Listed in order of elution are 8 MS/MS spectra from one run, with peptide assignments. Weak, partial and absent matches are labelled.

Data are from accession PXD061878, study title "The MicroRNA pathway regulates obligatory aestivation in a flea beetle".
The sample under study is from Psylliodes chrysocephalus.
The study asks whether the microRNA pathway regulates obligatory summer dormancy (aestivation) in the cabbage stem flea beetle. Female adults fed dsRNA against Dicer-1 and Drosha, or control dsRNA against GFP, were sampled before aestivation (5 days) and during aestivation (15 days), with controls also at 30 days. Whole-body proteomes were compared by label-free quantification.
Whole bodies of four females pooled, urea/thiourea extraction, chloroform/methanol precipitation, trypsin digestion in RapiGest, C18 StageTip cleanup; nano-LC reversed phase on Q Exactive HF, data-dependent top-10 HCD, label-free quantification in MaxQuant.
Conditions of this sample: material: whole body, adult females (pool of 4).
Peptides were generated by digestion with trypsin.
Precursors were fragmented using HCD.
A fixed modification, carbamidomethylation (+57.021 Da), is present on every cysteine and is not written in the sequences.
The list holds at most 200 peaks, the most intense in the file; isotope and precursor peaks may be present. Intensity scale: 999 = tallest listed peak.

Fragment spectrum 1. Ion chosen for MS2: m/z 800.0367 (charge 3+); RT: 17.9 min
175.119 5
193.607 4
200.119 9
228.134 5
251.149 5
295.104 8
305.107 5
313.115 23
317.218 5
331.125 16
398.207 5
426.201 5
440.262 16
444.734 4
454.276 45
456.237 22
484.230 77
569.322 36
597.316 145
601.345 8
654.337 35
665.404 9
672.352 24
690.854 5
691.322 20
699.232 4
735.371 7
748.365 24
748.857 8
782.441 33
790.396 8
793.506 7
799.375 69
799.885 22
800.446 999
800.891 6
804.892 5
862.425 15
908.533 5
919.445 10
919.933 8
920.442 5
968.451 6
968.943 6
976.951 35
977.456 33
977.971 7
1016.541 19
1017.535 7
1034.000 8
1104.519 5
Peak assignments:
175.119,y(1)+ +R
440.262,y(4)+ +PAP
665.404,y(6)+ +PK
793.506,y(7)+ +K
908.533,y(8)+ +D
690.854,y(12)++
748.365,y(13)++ +D
804.892,y(14)++ +L
919.445,y(16)++ +DN
976.951,y(17)++ +D
331.125,b(3)+ +ESN
968.451,y(17)-NH3++
313.115,b(3)-H2O+
426.201,b(4)-H2O+
799.375,precursor+++
977.456,y(17)++ isotope
Rank 1: ESNLDDNLDENNDDKPKPAPR picked at isotope +2 - likely; else ESNLDDN[Deamidated]LDENNDDKPKPAPR picked at isotope +1 - unlikely
The extra dalton could be deamidation or an isotope peak.
Precursor neutral mass: 2397.088 Da (M+2 peak)

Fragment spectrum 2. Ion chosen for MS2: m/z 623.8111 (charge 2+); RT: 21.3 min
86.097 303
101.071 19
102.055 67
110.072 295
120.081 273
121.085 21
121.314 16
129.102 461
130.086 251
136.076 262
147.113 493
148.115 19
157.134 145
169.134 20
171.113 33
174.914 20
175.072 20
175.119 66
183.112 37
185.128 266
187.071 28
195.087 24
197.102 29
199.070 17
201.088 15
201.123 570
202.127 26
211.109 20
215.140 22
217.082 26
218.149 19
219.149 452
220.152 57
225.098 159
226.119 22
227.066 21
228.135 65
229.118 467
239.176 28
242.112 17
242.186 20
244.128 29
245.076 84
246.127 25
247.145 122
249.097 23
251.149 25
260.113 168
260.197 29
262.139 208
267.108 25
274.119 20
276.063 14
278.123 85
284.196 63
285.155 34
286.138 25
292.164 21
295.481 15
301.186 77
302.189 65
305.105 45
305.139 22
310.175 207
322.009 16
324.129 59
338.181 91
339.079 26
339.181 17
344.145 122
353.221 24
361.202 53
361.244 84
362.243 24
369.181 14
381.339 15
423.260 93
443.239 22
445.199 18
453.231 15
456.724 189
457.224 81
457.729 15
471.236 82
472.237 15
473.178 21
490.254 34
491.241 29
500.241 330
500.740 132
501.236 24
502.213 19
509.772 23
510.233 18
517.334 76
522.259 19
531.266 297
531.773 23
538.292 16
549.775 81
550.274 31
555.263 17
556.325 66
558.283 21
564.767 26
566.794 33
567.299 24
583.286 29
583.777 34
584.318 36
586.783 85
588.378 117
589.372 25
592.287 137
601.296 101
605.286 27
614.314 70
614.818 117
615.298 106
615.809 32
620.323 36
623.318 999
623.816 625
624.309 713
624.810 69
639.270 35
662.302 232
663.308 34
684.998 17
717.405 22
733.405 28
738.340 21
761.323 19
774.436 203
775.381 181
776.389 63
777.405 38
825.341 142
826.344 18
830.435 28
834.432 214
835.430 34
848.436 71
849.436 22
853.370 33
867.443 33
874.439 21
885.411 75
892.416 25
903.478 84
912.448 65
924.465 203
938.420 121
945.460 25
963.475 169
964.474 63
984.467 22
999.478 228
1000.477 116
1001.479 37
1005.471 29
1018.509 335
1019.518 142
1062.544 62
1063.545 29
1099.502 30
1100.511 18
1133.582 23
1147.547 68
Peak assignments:
147.113,y(1)+ +K
262.139,y(2)+ +D
361.202,y(3)+ +V
490.254,y(4)+ +E
605.286,y(5)+ +D
662.302,y(6)+ +G
775.381,y(7)+ +L
912.448,y(8)+ +H
456.724,y(8)++
999.478,y(9)+ +S
500.241,y(9)++
549.775,y(10)++ +V
247.145,b(2)+ +FV
471.236,b(4)+ +SH
584.318,b(5)+ +L
885.411,b(8)+ +GDE
984.467,b(9)+ +V
1099.502,b(10)+ +D
129.102,y(1)-H2O+
130.086,y(1)-NH3+
244.128,y(2)-H2O+
472.237,y(4)-H2O+
491.241,y(9)-H2O++
453.231,b(4)-H2O+
219.149,a(2)+
443.239,a(4)+
556.325,a(5)+
614.314,precursor-H2O++
286.138,LGD internal
338.181,SHL internal
344.145,DEV internal
86.097,imm(L/I)
102.055,imm(E)
110.072,imm(H)
120.081,imm(F)
121.085,imm(F) isotope
148.115,y(1)+ isotope
220.152,a(2)+ isotope
339.181,SHL internal isotope
457.224,y(8)++ isotope
457.729,y(8)++ 2nd isotope
500.740,y(9)++ isotope
550.274,y(10)++ isotope
614.818,precursor-H2O++ isotope
663.308,y(6)+ isotope
776.389,y(7)+ isotope
1000.477,y(9)+ isotope
1001.479,y(9)+ 2nd isotope
1100.511,b(10)+ isotope
Rank 1: FVSHLGDEVDK picked at isotope +1 - confident
Elemental formula: C55H84N14O19
Bond coverage: 10 of 10
Precursor neutral mass: 1245.608 Da (M+1 peak)

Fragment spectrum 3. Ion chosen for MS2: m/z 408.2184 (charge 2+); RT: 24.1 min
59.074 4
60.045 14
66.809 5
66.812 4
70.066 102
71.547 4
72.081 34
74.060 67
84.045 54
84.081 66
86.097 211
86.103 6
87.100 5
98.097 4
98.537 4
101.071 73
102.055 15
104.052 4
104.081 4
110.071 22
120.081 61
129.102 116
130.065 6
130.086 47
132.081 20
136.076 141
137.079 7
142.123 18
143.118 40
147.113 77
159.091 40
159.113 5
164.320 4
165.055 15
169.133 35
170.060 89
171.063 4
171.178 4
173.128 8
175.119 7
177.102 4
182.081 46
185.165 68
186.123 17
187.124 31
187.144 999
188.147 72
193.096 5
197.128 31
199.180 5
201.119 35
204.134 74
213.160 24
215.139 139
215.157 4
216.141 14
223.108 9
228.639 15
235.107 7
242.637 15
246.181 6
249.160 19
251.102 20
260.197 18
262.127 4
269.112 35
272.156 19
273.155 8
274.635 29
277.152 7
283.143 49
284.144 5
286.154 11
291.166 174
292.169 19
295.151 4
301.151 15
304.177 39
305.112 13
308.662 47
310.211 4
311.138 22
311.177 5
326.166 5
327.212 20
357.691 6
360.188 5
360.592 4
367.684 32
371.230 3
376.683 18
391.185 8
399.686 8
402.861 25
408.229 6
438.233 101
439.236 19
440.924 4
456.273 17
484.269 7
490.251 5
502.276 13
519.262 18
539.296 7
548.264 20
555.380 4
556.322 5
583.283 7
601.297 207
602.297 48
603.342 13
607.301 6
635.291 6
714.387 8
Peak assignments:
147.113,y(1)+ +K
204.134,y(2)+ +G
291.166,y(3)+ +S
438.233,y(4)+ +F
601.297,y(5)+ +Y
301.151,y(5)++
714.387,y(6)+ +L
357.691,y(6)++
215.139,b(2)+ +TL
129.102,y(1)-H2O+
130.086,y(1)-NH3+
186.123,y(2)-H2O+
273.155,y(3)-H2O+
583.283,y(5)-H2O+
197.128,b(2)-H2O+
360.188,b(3)-H2O+
74.060,a(1)+
187.144,a(2)+
235.107,FS internal
249.160,LY-CO internal
277.152,LY internal
283.143,YF-CO internal
311.138,YF internal
60.045,imm(S)
84.081,imm(K-NH3)
86.097,imm(L/I)
120.081,imm(F)
136.076,imm(Y)
87.100,imm(L/I) isotope
137.079,imm(Y) isotope
188.147,a(2)+ isotope
216.141,b(2)+ isotope
284.144,YF-CO internal isotope
292.169,y(3)+ isotope
439.236,y(4)+ isotope
602.297,y(5)+ isotope
Rank 1: TLYFSGK - confident
Elemental formula: C39H58N8O11
Bond coverage: 6 of 6
Precursor neutral mass: 814.422 Da

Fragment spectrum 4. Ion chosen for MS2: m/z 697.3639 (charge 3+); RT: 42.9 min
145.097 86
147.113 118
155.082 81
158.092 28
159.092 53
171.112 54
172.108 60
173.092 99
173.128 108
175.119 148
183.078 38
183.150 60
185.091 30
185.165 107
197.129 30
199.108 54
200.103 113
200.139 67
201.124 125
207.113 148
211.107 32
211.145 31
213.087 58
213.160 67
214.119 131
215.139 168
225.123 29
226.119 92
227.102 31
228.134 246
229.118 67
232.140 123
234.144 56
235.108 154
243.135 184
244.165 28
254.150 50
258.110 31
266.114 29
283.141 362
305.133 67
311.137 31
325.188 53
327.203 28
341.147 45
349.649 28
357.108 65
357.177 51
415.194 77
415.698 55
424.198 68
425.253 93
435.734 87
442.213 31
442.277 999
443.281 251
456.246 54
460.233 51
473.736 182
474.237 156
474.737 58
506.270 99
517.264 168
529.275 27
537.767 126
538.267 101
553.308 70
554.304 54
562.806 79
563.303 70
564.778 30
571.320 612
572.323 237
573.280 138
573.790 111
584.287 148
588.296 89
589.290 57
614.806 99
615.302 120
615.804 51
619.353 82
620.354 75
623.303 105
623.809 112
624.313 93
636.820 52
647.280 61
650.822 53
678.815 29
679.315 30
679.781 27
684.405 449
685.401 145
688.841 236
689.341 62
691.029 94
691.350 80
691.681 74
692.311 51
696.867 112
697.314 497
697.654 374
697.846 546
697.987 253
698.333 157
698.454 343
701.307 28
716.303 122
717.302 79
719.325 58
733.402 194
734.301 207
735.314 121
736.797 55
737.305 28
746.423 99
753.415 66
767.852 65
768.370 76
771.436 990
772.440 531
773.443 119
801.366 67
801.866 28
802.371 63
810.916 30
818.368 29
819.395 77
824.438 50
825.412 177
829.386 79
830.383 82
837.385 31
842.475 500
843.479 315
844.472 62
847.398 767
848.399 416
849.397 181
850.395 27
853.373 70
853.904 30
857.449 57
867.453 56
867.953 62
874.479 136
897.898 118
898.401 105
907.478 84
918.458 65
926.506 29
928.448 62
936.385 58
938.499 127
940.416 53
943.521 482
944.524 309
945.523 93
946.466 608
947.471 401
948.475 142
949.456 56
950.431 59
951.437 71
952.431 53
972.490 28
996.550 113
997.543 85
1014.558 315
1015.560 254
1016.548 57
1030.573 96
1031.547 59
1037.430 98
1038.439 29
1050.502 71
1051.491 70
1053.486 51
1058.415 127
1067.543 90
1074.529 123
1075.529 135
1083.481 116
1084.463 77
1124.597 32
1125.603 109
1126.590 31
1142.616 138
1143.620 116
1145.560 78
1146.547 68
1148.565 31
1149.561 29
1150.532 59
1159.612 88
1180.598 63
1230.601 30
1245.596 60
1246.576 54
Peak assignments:
175.119,y(1)+ +R
232.140,y(2)+ +G
442.277,y(4)+ +PI
571.320,y(5)+ +E
684.405,y(6)+ +L
771.436,y(7)+ +S
842.475,y(8)+ +A
943.521,y(9)+ +T
1014.558,y(10)+ +A
1142.616,y(11)+ +Q
200.139,b(2)+ +KA
647.280,b(6)+
847.398,b(8)+ +SL
424.198,b(8)++
946.466,b(9)+ +V
473.736,b(9)++
1074.529,b(10)+ +Q
537.767,b(10)++
1145.560,b(11)+ +A
573.280,b(11)++
623.809,b(12)++ +T
158.092,y(1)-NH3+
425.253,y(4)-NH3+
553.308,y(5)-H2O+
996.550,y(10)-H2O+
1124.597,y(11)-H2O+
562.806,y(11)-H2O++
254.150,b(3)-NH3+
716.303,b(7)-H2O+
829.386,b(8)-H2O+
415.194,b(8)-H2O++
928.448,b(9)-H2O+
614.806,b(12)-H2O++
145.097,AT-CO internal
155.082,AT-H2O internal
171.112,IG internal
172.108,QA-CO internal
173.092,AT internal
173.128,SL-CO internal
183.150,PI-CO internal
185.165,LV-CO internal
199.108,EP-CO internal
200.103,QA internal
201.124,SL internal
211.145,PI internal
213.160,LV internal
215.139,LE-CO internal
225.123,LE-H2O internal
227.102,EP internal
228.134,VQ internal
243.135,LE internal
415.698,b(8)-H2O++ isotope
443.281,y(4)+ isotope
474.237,b(9)++ isotope
474.737,b(9)++ 2nd isotope
538.267,b(10)++ isotope
563.303,y(11)-H2O++ isotope
572.323,y(5)+ isotope
615.302,b(12)-H2O++ isotope
615.804,b(12)-H2O++ 2nd isotope
624.313,b(12)++ isotope
717.302,b(7)-H2O+ isotope
772.440,y(7)+ isotope
773.443,y(7)+ 2nd isotope
830.383,b(8)-H2O+ isotope
843.479,y(8)+ isotope
848.399,b(8)+ isotope
849.397,b(8)+ 2nd isotope
850.395,b(8)+ 3rd isotope
944.524,y(9)+ isotope
945.523,y(9)+ 2nd isotope
947.471,b(9)+ isotope
948.475,b(9)+ 2nd isotope
1015.560,y(10)+ isotope
1075.529,b(10)+ isotope
1125.603,y(11)-H2O+ isotope
1143.620,y(11)+ isotope
Rank 1: KAACDTSLVQATASLEPIGR picked at isotope +2 - confident
Elemental formula: C87H150N26O31S
Bond coverage: 13 of 19
Precursor neutral mass: 2089.070 Da (M+2 peak)

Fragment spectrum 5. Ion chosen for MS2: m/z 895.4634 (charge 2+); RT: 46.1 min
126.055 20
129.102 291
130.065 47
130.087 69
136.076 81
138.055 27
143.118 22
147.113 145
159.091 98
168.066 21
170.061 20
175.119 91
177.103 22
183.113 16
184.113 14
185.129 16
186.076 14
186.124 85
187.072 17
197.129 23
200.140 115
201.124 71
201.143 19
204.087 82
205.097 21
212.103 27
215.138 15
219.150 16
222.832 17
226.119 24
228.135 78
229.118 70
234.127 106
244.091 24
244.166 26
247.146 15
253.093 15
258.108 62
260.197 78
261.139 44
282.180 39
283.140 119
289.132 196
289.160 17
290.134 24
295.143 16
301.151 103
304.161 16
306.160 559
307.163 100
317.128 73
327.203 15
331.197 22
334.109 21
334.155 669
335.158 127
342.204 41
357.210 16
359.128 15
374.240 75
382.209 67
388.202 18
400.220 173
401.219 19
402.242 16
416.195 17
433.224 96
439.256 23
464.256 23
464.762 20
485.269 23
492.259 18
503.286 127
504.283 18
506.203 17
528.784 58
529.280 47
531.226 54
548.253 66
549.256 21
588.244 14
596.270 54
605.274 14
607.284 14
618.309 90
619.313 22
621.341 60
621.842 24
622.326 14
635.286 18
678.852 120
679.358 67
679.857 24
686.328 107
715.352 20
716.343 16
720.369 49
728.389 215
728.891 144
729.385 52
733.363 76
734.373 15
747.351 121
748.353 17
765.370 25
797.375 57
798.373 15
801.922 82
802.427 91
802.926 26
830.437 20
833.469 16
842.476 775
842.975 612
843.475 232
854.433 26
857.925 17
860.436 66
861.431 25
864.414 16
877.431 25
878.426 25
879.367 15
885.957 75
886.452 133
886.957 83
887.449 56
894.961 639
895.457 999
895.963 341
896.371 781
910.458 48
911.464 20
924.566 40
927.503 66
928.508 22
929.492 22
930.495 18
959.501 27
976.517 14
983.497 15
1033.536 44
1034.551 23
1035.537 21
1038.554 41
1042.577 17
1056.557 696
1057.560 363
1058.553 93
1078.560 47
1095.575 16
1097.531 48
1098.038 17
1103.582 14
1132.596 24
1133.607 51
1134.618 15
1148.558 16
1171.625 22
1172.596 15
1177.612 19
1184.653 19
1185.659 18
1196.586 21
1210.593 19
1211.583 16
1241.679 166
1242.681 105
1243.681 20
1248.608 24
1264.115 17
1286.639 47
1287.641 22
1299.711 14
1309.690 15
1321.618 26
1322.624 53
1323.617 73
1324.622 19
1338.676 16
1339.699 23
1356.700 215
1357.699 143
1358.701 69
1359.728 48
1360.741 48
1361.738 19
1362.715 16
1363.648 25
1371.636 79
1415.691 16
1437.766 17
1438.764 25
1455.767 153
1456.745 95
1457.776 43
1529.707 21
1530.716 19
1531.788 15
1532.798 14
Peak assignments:
147.113,y(1)+ +K
260.197,y(2)+ +I
374.240,y(3)+ +N
503.286,y(4)+ +E
618.309,y(5)+ +D
747.351,y(6)+ +E
860.436,y(7)+ +I
959.501,y(8)+ +V
1056.557,y(9)+ +P
528.784,y(9)++
1184.653,y(10)+ +K
1241.679,y(11)+ +G
621.341,y(11)++
1356.700,y(12)+ +N[Deamidated]
678.852,y(12)++
1455.767,y(13)+ +V
728.389,y(13)++
801.922,y(14)++ +F
334.155,b(2)+ +WF
433.224,b(3)+ +V
548.253,b(4)+ +N[Deamidated]
605.274,b(5)+ +G
733.363,b(6)+ +K
929.492,b(8)+ +PV
1042.577,b(9)+ +I
1171.625,b(10)+ +E
1286.639,b(11)+ +D
1415.691,b(12)+ +E
765.370,b(13)++ +N
129.102,y(1)-H2O+
130.087,y(1)-NH3+
357.210,y(3)-NH3+
485.269,y(4)-H2O+
1038.554,y(9)-H2O+
1338.676,y(12)-H2O+
1437.766,y(13)-H2O+
531.226,b(4)-NH3+
588.244,b(5)-NH3+
715.352,b(6)-H2O+
716.343,b(6)-NH3+
306.160,a(2)+
885.957,precursor-H2O++
886.452,precursor-NH3++
894.961,precursor++
186.124,GK internal
197.129,PV internal
200.140,NI-CO internal
219.150,FV-CO internal
228.135,NI internal
244.091,EN internal
247.146,FV internal
301.151,N[Deamidated]GK internal
342.204,VIE internal
400.220,VN[Deamidated]GK internal
439.256,PVIE internal
159.091,imm(W)
201.143,NI-CO internal isotope
307.163,a(2)+ isotope
335.158,b(2)+ isotope
401.219,VN[Deamidated]GK internal isotope
529.280,y(9)++ isotope
549.256,b(4)+ isotope
619.313,y(5)+ isotope
621.842,y(11)++ isotope
679.358,y(12)++ isotope
679.857,y(12)++ 2nd isotope
728.891,y(13)++ isotope
734.373,b(6)+ isotope
748.353,y(6)+ isotope
802.427,y(14)++ isotope
802.926,y(14)++ 2nd isotope
886.957,precursor-NH3++ isotope
895.457,precursor++ isotope
895.963,precursor++ 2nd isotope
930.495,b(8)+ isotope
1057.560,y(9)+ isotope
1185.659,y(10)+ isotope
1242.681,y(11)+ isotope
1243.681,y(11)+ 2nd isotope
1287.641,b(11)+ isotope
1357.699,y(12)+ isotope
1358.701,y(12)+ 2nd isotope
1438.764,y(13)-H2O+ isotope
Rank 1: WFVN[Deamidated]GKPVIEDENIK picked at isotope +1 - probable
Elemental formula: C83H125N19O25
Bond coverage: 14 of 14
Precursor neutral mass: 1788.912 Da (M+1 peak)

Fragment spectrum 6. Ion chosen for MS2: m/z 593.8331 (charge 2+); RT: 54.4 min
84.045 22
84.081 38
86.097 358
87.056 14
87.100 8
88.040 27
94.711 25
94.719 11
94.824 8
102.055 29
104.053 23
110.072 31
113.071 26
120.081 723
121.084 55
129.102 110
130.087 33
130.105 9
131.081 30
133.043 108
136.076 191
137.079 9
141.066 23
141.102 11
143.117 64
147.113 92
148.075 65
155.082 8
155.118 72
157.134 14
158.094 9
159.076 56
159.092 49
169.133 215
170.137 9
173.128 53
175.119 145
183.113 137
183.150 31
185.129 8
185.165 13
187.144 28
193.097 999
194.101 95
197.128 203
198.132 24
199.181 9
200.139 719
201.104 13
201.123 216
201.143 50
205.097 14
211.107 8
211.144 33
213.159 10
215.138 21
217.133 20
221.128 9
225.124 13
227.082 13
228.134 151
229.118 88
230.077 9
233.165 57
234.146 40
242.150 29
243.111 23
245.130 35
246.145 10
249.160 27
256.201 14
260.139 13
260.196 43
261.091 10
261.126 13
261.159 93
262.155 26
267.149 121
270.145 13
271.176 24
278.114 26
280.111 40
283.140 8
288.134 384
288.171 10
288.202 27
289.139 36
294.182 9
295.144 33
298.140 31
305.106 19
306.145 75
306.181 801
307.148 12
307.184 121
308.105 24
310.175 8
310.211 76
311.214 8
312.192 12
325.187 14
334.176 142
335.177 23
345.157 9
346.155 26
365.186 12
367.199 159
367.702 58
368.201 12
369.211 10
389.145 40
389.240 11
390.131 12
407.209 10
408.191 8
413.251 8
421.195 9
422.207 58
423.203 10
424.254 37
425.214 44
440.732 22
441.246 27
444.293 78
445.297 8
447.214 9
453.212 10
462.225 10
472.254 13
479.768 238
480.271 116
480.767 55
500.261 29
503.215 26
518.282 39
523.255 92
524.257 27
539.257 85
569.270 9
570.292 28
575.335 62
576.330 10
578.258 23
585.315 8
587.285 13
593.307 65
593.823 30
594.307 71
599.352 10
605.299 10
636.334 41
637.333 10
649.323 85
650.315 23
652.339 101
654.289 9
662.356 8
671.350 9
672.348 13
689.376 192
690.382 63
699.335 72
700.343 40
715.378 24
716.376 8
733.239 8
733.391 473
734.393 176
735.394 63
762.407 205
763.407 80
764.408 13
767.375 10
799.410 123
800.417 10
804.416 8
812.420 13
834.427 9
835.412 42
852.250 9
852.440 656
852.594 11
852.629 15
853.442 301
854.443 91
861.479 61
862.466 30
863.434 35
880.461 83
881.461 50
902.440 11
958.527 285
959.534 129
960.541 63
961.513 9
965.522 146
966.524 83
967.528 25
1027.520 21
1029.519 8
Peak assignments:
147.113,y(1)+ +K
260.196,y(2)+ +L
389.240,y(3)+ +E
518.282,y(4)+ +E
649.323,y(5)+ +M
762.407,y(6)+ +I
861.479,y(7)+ +V
958.527,y(8)+ +P
479.768,y(8)++
228.134,b(2)+ +NL
325.187,b(3)+ +P
424.254,b(4)+ +V
129.102,y(1)-H2O+
130.087,y(1)-NH3+
211.107,b(2)-NH3+
87.056,a(1)+
200.139,a(2)+
310.211,LPV internal
390.131,MEE internal
503.215,IMEE internal
570.292,PVIME internal
699.335,PVIMEE internal
84.045,imm(E-H2O)
84.081,imm(K-NH3)
86.097,imm(L/I)
102.055,imm(E)
104.053,imm(M)
87.100,imm(L/I) isotope
130.105,y(1)-H2O+ isotope
201.143,a(2)+ isotope
311.214,LPV internal isotope
480.271,y(8)++ isotope
700.343,PVIMEE internal isotope
763.407,y(6)+ isotope
764.408,y(6)+ 2nd isotope
959.534,y(8)+ isotope
960.541,y(8)+ 2nd isotope
Rank 1: NLPVIMEELK picked at isotope +1 - probable
Elemental formula: C53H92N12O16S
Bond coverage: 8 of 9
Precursor neutral mass: 1185.652 Da (M+1 peak)

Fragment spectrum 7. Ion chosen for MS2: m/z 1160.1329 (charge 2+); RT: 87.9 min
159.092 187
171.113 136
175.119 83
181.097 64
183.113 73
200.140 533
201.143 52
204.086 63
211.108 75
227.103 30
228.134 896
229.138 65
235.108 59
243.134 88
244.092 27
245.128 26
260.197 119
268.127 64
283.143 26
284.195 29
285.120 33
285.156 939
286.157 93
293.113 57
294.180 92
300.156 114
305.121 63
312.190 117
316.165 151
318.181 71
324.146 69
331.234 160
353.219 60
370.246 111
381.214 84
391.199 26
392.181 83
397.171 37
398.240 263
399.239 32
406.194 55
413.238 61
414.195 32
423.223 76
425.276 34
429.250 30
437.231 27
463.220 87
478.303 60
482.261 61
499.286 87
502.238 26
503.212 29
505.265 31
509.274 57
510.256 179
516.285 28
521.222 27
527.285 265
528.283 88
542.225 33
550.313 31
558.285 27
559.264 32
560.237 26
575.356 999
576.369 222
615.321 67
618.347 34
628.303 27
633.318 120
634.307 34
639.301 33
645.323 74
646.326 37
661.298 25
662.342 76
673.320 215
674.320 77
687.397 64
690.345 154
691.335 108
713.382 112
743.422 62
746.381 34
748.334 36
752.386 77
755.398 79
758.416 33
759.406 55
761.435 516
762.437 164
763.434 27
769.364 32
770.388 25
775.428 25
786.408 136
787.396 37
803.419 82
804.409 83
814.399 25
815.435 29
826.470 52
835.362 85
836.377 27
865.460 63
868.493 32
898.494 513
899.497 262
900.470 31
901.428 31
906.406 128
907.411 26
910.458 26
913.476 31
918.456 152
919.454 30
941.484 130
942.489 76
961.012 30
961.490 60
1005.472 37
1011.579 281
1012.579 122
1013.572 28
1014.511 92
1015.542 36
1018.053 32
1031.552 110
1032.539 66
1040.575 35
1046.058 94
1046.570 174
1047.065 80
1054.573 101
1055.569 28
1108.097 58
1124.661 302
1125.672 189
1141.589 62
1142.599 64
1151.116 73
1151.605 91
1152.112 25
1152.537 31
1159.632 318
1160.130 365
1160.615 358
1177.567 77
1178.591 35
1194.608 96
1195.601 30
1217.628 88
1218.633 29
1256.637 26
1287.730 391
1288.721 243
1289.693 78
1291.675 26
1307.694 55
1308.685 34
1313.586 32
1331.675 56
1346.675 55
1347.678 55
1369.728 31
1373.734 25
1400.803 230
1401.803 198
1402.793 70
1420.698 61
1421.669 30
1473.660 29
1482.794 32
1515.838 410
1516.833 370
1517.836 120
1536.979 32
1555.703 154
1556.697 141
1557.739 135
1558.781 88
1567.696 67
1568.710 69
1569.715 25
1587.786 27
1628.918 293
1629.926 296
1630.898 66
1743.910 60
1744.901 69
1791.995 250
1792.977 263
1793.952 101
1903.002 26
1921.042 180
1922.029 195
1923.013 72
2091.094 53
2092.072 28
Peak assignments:
260.197,y(2)+ +LK
331.234,y(3)+ +A
478.303,y(4)+ +F
575.356,y(5)+ +P
761.435,y(6)+ +W
898.494,y(7)+ +H
1011.579,y(8)+ +I
1124.661,y(9)+ +L
1287.730,y(10)+ +Y
1400.803,y(11)+ +L
1515.838,y(12)+ +D
758.416,y(12)++
1628.918,y(13)+ +L
1791.995,y(14)+ +Y
1921.042,y(15)+ +E
961.012,y(15)++
228.134,b(2)+ +NL
285.156,b(3)+ +G
398.240,b(4)+ +L
527.285,b(5)+ +E
690.345,b(6)+ +Y
918.456,b(8)+ +LD
1194.608,b(10)+ +LY
1307.694,b(11)+ +L
1743.910,b(14)+ +IHW
1903.002,y(15)-H2O+
211.108,b(2)-NH3+
268.127,b(3)-NH3+
381.214,b(4)-NH3+
509.274,b(5)-H2O+
510.256,b(5)-NH3+
673.320,b(6)-NH3+
786.408,b(7)-NH3+
901.428,b(8)-NH3+
1014.511,b(9)-NH3+
200.140,a(2)+
370.246,a(4)+
499.286,a(5)+
1151.116,precursor-NH3++
1159.632,precursor++
171.113,LG internal
243.134,LE internal
245.128,PF internal
284.195,LGL internal
293.113,EY internal
300.156,GLE internal
316.165,PFA internal
324.146,HW internal
392.181,YLD internal
413.238,LGLE internal
429.250,PFAL internal
437.231,IHW internal
463.220,GLEY internal
505.265,YLDL internal
521.222,EYLD internal
550.313,LIHW internal
159.092,imm(W)
201.143,a(2)+ isotope
229.138,b(2)+ isotope
286.157,b(3)+ isotope
528.283,b(5)+ isotope
674.320,b(6)-NH3+ isotope
762.437,y(6)+ isotope
763.434,y(6)+ 2nd isotope
899.497,y(7)+ isotope
919.454,b(8)+ isotope
1012.579,y(8)+ isotope
1125.672,y(9)+ isotope
1160.130,precursor++ isotope
1195.601,b(10)+ isotope
1401.803,y(11)+ isotope
1516.833,y(12)+ isotope
1517.836,y(12)+ 2nd isotope
1629.926,y(13)+ isotope
1744.901,b(14)+ isotope
1922.029,y(15)+ isotope
Rank 1: NLGLEYLDLYLIHWPFALK picked at isotope +1 - confident
Elemental formula: C115H168N24O27
Bond coverage: 16 of 18
Precursor neutral mass: 2318.251 Da (M+1 peak)

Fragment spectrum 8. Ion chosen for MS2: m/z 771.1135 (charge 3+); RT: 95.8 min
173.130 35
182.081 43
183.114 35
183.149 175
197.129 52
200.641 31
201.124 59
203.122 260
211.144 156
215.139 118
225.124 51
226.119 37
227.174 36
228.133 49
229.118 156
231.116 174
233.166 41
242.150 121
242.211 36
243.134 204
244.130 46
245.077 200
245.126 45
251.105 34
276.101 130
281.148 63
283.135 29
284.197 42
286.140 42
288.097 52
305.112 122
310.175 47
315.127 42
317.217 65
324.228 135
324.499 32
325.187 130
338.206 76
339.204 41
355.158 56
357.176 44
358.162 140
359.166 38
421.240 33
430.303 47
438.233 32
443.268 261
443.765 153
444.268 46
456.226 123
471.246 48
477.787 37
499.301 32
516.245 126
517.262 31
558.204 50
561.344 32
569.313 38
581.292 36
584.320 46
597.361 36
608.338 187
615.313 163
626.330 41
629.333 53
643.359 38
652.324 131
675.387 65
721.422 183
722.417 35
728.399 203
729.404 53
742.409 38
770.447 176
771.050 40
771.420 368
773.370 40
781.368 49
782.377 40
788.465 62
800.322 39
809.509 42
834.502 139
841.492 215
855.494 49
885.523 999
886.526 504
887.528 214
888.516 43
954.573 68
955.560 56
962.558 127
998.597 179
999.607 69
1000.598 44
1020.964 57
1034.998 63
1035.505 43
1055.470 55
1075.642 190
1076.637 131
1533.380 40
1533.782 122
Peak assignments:
317.217,y(3)+ +GIK
430.303,y(4)+ +I
561.344,y(5)+ +M
675.387,y(6)+ +N
788.465,y(7)+ +L
885.523,y(8)+ +P
443.268,y(8)++
998.597,y(9)+ +L
231.116,b(2)+ +MV
516.245,b(5)+ +VDA
615.313,b(6)+ +V
728.399,b(7)+ +L
841.492,b(8)+ +L
954.573,b(9)+ +L
203.122,a(2)+
770.447,precursor+++
284.197,AVL internal
286.140,VDA internal
324.228,LLP internal
325.187,PLN internal
358.162,LDE internal
456.226,PLNM internal
471.246,LLDE internal
569.313,PLNMI internal
626.330,PLNMIG internal
359.166,LDE internal isotope
729.404,b(7)+ isotope
886.526,y(8)+ isotope
887.528,y(8)+ 2nd isotope
999.607,y(9)+ isotope
Rank 1: MVVDAVLLLDELLPLNMIGIK picked at isotope +2 - confident
Elemental formula: C106H185N23O29S2
Bond coverage: 13 of 20
Precursor neutral mass: 2310.319 Da (M+2 peak)